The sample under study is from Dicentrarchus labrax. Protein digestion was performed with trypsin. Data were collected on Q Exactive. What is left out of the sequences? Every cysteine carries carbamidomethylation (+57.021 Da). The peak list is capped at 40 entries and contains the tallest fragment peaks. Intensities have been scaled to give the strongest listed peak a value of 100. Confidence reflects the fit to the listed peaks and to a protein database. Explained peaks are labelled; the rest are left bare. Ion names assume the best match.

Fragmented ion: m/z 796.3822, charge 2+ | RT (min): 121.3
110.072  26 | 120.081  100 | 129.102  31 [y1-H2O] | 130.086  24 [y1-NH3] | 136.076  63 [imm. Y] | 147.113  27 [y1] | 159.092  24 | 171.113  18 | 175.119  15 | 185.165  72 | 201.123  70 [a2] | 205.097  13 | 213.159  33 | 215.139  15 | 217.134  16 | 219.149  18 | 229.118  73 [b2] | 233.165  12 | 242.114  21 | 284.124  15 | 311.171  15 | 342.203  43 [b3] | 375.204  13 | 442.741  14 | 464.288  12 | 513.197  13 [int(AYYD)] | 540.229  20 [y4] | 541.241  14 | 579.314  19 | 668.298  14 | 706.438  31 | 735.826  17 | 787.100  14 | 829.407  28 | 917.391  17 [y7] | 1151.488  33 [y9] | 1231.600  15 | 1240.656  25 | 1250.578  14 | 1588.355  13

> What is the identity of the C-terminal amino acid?
Lysine, i.e. K.

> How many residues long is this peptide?
Length: 13 residues.

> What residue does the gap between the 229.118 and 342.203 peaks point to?
The residue mass of leucine or isoleucine (L/I) is 113.084, which matches the gap of 113.085.

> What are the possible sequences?
DLLVAYYDVDYDK
Certainty: high

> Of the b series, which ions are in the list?
b2 and b3.

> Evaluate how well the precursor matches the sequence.
Theory gives m/z 796.3800; the error is then +2.8 ppm.

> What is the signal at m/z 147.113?
The ion y1 accounts for m/z 147.113: the last residue (K), charge 1+.

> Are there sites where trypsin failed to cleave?
Missed sites: 0.